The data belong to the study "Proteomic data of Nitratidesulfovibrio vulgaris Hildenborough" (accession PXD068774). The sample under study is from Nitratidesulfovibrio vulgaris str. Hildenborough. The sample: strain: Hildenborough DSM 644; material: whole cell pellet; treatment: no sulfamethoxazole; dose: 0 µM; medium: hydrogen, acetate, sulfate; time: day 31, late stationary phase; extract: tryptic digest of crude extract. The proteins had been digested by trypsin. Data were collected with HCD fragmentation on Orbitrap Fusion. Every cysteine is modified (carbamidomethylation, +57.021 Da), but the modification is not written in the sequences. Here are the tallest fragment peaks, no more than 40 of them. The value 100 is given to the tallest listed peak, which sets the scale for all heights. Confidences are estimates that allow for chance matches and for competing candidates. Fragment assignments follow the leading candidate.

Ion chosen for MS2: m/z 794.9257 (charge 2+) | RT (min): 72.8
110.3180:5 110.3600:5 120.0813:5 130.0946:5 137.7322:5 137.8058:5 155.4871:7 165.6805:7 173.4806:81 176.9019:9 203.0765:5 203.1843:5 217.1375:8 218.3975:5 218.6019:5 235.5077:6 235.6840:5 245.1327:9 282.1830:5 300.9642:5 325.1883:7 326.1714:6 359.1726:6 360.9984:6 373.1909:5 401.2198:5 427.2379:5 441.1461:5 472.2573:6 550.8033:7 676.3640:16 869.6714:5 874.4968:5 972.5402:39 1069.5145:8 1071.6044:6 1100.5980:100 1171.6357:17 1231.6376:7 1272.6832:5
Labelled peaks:
y9 972.5402
y10 1071.6044
y11 1231.6376
b2 245.1327
a2 217.1375
Candidates, best first:
1. IMICVPTGITQVEK [0.90]
Monoisotopic mass: 1587.8364 Da
Bonds covered: 4 of 13
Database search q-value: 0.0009
From protein: Cell shape-determining protein MreB (mreB-1, Q72DZ0)
Location: 111-124
Likely co-fragmented peptide: FGLTAPEVVSSVAGQK (2+), giving y7 676.3640, y9 874.4968, y11 1100.5980, y12 1171.6357, y13 1272.6832